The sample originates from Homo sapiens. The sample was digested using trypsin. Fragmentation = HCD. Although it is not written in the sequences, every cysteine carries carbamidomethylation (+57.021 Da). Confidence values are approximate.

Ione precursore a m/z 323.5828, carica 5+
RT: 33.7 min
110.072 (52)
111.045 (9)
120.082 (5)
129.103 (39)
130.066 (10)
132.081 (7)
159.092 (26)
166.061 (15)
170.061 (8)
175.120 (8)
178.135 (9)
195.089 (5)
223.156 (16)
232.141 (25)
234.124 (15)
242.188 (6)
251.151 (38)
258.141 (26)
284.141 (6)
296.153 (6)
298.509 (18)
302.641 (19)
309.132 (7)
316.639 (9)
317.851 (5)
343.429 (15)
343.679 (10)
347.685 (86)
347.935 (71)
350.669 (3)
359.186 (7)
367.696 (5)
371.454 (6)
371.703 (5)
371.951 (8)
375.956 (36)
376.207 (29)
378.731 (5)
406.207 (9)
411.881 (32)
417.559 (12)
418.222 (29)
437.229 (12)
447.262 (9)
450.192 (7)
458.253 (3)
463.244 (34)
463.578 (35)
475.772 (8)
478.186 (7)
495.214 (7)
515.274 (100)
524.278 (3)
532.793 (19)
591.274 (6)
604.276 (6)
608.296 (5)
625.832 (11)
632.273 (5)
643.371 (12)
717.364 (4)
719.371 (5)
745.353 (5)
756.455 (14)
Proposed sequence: LLHWNGHLKPWGR [near certain, 99%]
PTMs: none
Elemental formula: C77H112N24O15
Protein match: Glycosyltransferase 8 domain-containing protein 1 (GLT8D1, Q68CQ7)
Taxon: Homo sapiens
Neutral mass: 1612.878 Da
Residues whose order the peaks leave open: none
Marked peaks:
110.072,imm(H)
159.092,imm(W)
175.120,y1
232.141,y2
258.141,y4(2+)
298.509,y7(3+)
309.132,int(NGH)
378.731,y6(2+)
417.559,y10(3+)
418.222,y3
437.229,int(LHW)
447.262,y7(2+)
463.244,y11(3+)
463.578,y11(3+) iso1
475.772,y8(2+)
495.214,int(HWNG)
515.274,y4
524.278,y9-NH3(2+)
532.793,y9(2+)
625.832,y10(2+)
643.371,y5
756.455,y6